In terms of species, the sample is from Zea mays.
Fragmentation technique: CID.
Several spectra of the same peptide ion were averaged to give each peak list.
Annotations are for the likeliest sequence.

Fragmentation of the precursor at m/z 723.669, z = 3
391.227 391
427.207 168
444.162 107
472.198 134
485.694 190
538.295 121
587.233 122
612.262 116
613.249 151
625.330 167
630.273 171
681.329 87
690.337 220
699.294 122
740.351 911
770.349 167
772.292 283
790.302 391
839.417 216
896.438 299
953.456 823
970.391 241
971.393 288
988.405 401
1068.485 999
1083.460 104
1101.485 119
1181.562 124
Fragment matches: 391.227 = y3 +PFK, 538.295 = y4 +F, 625.330 = y5 +S, 740.351 = y6 +D, 839.417 = y7 +V, 896.438 = y8 +G, 953.456 = y9 +G, 1068.485 = y10 +D, 1181.562 = y11 +I, 690.337 = y13^2+ +PT, 770.349 = y14^2+ +C[+57.0215], 630.273 = b7, 790.302 = b8 +C[+57.0215], 988.405 = b10 +PT, 1101.485 = b11 +I, 681.329 = y13-H2O^2+, 612.262 = b7-H2O, 613.249 = b7-NH3, 772.292 = b8-H2O, 970.391 = b10-H2O, 1083.460 = b11-H2O, 427.207 = int PTID, 971.393 = b10-H2O iso1
Likeliest peptide: GTGTANQC[+57.0215]PTIDGGVDSFPFK
Confidence: very strong
Formula: C93H141N25O33S | Calculated mass: 2167.9844 Da